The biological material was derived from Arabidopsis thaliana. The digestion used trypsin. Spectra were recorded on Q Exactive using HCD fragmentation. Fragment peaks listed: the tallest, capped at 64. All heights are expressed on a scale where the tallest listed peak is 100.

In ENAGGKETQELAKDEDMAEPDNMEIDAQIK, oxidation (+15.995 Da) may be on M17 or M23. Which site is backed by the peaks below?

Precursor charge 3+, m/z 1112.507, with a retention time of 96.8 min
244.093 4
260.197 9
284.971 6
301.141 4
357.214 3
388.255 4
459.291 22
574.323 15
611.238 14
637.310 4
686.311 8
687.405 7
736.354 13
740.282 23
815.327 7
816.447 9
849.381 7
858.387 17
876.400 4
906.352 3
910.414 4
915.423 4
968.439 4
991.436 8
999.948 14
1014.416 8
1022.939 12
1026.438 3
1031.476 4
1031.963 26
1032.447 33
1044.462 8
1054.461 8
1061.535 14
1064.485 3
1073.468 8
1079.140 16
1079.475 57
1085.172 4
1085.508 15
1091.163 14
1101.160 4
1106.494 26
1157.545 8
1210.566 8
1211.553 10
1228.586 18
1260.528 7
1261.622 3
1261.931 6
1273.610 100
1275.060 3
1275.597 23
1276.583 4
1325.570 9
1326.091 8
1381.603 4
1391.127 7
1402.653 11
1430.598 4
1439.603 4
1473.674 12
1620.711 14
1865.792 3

The observation of b19++ at 1031.963, y9+ at 1061.535 and y11+ at 1273.610 is consistent with M17 and inconsistent with M23. M17 carries the modification: ENAGGKETQELAKDEDM(+15.99)AEPDNMEIDAQIK.

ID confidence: 90%
What each peak is: 260.197 (y2+ +IK), 388.255 (y3+ +Q), 459.291 (y4+ +A), 574.323 (y5+ +D), 687.405 (y6+ +I), 816.447 (y7+ +E), 1061.535 (y9+ +NM), 1273.610 (y11+ +PD), 637.310 (y11++), 1402.653 (y12+ +E), 1473.674 (y13+ +A), 1620.711 (y14+ +M(+15.99)), 1054.461 (y18++), 1275.060 (y22++), 1031.476 (y28+++), 244.093 (b2+ +EN), 686.311 (b7+), 915.423 (b9+ +TQ), 1044.462 (b10+ +E), 1157.545 (b11+ +L), 1228.586 (b12+ +A), 736.354 (b14++ +KD), 858.387 (b16++ +ED), 1031.963 (b19++ +M(+15.99)AE), 1260.528 (b23++), 1381.603 (b25++ +EI), 1026.438 (b10-H2O+), 1210.566 (b12-H2O+), 1211.553 (b12-NH3+), 849.381 (b16-H2O++), 1022.939 (b19-H2O++), 1430.598 (b26-NH3++), 1091.163 (precursor-CH4SO+++), 1106.494 (precursor-H2O+++)